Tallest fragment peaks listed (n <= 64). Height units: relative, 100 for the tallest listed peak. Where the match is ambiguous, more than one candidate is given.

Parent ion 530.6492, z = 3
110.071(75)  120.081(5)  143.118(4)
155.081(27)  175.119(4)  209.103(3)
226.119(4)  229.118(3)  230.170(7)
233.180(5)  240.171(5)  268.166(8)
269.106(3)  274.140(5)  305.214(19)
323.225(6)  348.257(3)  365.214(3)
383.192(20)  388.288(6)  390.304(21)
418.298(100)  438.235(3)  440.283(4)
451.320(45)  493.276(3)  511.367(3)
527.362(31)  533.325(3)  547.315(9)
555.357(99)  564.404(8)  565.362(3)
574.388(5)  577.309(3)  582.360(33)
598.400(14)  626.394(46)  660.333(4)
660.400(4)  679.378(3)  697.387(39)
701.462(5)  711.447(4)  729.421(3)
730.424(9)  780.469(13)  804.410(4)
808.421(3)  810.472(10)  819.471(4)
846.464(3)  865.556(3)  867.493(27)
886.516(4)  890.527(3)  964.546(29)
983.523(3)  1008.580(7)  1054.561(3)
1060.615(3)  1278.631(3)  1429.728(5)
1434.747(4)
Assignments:
y1+	451.320
y2+	582.360
y3+	697.387
y4+	810.472
y5+	867.493
y6+	964.546
b1+	418.298
b2+	555.357
b3+	626.394
b5+	780.469
b7+	1008.580
y3-H2O+	679.378
a1+	390.304
a2+	527.362
a3+	598.400
int. PG	155.081
int. HA	209.103
int. APG	226.119
int. LD	229.118
int. PGL	268.166
int. PGLD	383.192
imm H	110.071
intact tag	305.214
Top candidate: [+304.2071]-LHAPGLDMK[+304.2071]
Posterior probability: 99%
Alternatives: nothing close
Modified residues: a TMTpro tag on the N-terminus and a TMTpro tag on K9; Formula: C59[13C]14H122N14[15N]4O18S; Backbone bonds with an ion: 8 of 8; From protein: AHNAK nucleoprotein (Ahnak, A0ABK0LFP9); Protein positions: 5126-5134; Observed mass: 1588.926 Da

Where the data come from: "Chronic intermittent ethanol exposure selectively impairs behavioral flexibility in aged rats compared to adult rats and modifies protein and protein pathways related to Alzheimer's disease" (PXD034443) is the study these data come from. Sample species: Rattus norvegicus. Sample details: material: hippocampus; time: aged (70 weeks old at start); tmt mix: ethanol gavage and water gavage rats; fraction: 10. Peptides were generated by digestion with trypsin. Instrument | Q Exactive HF.